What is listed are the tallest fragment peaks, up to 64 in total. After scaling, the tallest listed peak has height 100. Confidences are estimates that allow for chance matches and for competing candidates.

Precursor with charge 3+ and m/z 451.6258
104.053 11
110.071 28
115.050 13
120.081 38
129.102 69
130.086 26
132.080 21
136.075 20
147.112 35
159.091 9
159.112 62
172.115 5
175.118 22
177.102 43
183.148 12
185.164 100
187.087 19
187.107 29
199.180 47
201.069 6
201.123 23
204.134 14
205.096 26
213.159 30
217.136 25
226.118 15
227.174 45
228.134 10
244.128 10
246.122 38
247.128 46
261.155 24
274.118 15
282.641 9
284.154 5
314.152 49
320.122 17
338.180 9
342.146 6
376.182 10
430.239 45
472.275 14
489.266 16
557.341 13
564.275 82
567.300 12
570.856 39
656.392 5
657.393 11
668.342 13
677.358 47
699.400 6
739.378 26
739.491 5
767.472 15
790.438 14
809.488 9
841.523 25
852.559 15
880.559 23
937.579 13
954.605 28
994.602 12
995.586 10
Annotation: 147.112 y1 +K, 261.155 y2 +N, 841.523 y7, 954.605 y8 +I, 570.856 y10^2 +SV, 213.159 b2 +LV, 129.102 y1-18, 130.086 y1-17, 244.128 y2-17, 937.579 y8-17, 185.164 a2
Best match: LVSVITRPIINK
Match probability: 90%
Monoisotopic mass: 1351.8551 Da; Precursor mass error: +0.3 ppm; Explained intensity: 26%; Protein match: GPI inositol-deacylase (BST1, P43571); Position in protein: 6-17

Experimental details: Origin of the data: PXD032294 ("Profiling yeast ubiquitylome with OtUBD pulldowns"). Source species: Saccharomyces cerevisiae. Recorded for this sample: material: whole cell lysate, affinity pulldown eluate; medium: YPD; time: mid-exponential phase. Proteolytic enzyme: trypsin. The experiment used Q Exactive as its mass spectrometer.